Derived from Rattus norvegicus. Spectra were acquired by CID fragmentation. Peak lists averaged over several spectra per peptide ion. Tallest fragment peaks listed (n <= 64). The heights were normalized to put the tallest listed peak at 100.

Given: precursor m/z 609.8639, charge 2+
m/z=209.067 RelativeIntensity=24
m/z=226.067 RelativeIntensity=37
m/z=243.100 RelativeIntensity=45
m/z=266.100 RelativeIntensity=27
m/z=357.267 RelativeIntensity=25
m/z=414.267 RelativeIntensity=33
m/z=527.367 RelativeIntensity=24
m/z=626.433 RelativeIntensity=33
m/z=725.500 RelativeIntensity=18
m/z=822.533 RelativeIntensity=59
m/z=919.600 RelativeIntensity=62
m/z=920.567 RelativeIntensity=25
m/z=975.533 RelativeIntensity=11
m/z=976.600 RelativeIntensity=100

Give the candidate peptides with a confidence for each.
NQGPPVVLGPIK (prob. 99%)

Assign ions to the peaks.
  976.60 y10
  919.60 y9
  822.53 y8
  243.10 b2
  414.27 y4
  626.43 y6
  527.37 y5
  725.50 y7

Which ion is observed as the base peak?
m/z 976.600 = y10; the last 10 residues (GPPVVLGPIK), charge 1+.